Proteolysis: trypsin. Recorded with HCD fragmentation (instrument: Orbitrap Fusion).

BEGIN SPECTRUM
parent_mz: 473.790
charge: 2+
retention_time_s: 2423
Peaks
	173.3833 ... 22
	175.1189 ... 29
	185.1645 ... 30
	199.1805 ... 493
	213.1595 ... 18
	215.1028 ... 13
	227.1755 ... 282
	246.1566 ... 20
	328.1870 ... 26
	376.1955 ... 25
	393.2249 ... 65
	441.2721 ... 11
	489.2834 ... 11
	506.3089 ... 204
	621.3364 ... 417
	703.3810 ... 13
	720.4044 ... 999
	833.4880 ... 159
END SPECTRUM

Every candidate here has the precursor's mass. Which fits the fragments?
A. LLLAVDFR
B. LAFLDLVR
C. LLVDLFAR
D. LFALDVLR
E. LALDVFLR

LLVDLFAR, candidate C. Matches among the b and y ions: 4 for A, 2 for B, 9 for C, 2 for D and 2 for E.

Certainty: high
Identified fragments:
y1 175.1189
int. LV-CO 185.1645
a2 199.1805
int. LV 213.1595
int. VD 215.1028
b2 227.1755
y2 246.1566
int. LVD 328.1870
y3-NH3 376.1955
y3 393.2249
b4 441.2721
y4-NH3 489.2834
y4 506.3089
y5 621.3364
y6-NH3 703.3810
y6 720.4044
y7 833.4880